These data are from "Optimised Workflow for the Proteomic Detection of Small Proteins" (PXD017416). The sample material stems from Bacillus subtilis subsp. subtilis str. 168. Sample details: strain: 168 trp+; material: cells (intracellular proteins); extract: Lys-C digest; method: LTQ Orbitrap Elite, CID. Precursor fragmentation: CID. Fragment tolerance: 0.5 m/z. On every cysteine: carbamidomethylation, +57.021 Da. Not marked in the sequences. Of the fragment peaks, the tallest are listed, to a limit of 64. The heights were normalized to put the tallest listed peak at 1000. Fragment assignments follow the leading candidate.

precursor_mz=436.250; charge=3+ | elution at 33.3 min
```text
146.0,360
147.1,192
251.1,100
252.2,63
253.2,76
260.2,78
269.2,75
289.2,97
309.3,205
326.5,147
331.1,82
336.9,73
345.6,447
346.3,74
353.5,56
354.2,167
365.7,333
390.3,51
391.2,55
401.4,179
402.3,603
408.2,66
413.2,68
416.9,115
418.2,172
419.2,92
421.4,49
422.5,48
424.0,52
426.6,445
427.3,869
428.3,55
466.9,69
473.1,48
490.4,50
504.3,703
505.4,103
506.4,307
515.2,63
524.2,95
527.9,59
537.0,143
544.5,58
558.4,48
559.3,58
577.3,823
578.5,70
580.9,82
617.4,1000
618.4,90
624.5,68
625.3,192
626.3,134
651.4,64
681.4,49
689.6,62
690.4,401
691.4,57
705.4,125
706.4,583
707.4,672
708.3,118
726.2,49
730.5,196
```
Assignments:
- y1 +K, 147.1
- y2 +I, 260.2
- y4 +ED, 504.3
- y5 +I, 617.4
- y5^2+, 309.3
- y6 +L, 730.5
- y6^2+, 365.7
- y7^2+ +A, 401.4
- b2 +HI, 251.1
- b5 +PSA, 506.4
- b6 +A, 577.3
- b6^2+, 289.2
- b7 +L, 690.4
- b7^2+, 345.6
- b8^2+ +I, 402.3
- b9^2+ +E, 466.9
- b10^2+ +D, 524.2
- b11^2+ +I, 580.9
- b6-H2O, 559.3
- y4 M+1, 505.4
- b6 M+1, 578.5
- y5 M+1, 618.4
- b7 M+1, 691.4
Putative peptide: HIPSAALIEDIK
Est. probability: 0.99
Alternatives: nothing close
Mods: none
Formula: C59H99N15O18
Calculated mass: 1305.7293 Da
Backbone bonds with an ion: 8 of 11
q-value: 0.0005
Protein match: Small ribosomal subunit protein uS9 (rpsI, P21470)
Location: 38-49
Observed mass: 1305.728 Da
Residues the ladder does not order: H1-I2, P3-A5